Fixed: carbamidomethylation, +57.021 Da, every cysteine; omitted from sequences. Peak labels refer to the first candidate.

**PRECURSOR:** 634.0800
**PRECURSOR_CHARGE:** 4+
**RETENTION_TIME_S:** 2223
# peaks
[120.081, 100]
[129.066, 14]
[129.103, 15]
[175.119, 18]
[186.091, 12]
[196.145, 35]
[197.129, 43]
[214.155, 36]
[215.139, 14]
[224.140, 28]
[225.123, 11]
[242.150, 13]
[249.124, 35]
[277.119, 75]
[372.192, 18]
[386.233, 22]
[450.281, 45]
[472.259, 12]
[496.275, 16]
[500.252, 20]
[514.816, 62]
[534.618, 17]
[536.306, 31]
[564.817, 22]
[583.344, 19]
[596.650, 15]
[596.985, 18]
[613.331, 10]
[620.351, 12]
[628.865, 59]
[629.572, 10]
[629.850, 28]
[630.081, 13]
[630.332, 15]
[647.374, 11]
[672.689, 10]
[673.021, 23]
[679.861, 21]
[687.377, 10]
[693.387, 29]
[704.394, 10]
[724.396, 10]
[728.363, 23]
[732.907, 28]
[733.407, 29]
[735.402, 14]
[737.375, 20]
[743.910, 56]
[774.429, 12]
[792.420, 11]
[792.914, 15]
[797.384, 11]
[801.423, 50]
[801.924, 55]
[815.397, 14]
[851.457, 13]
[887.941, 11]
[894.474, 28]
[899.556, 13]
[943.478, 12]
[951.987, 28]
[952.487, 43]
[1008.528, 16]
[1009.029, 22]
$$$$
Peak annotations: immonium F (120.081); internal FE (277.119); y11^2 (628.865); y13^2 (743.910); y14^2 isotope (801.924); y14^2 (801.423); y7^2 (450.281); y17^2 isotope (952.487); a2 (214.155); internal FE-CO (249.124); y9^2 (536.306); y12^2 (693.387); b2-H2O (224.140); y16^2 (894.474); y17^2 (951.987); b6-H2O (728.363); y18^3 isotope (673.021); y18^2 isotope (1009.029); b4-H2O (500.252); y1 (175.119); b3-NH3 (372.192); y16^3 isotope (596.985); y14^3 (534.618); y13^3 (496.275); y18^2 (1008.528); y14-NH3^2 (792.914); y16^3 (596.650); b7-H2O (815.397); y13-NH3^2 (735.402); y7 (899.556); b2 (242.150); y17-NH3^2 (943.478); y11-NH3^2 (620.351); y14-H2O^2 (792.420); b2-NH3 (225.123); y18^3 (672.689); b5-H2O (613.331)
Interpretation: QLFEIDSVDTEGKGDIQQARKR - confident
Mods: none | From protein: BAG family molecular chaperone regulator 5 (BAG5, Q9UL15) | Protein positions: 49-70 | Species: Homo sapiens | Observed mass: 2532.291 Da | Order not shown by the fragments: Q1-L2, F3-E4, S7-V8, G12-K13, G14-D15, I16-K21

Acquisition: Source organism: Homo sapiens. Proteolysis: trypsin. Precursor fragmentation: HCD.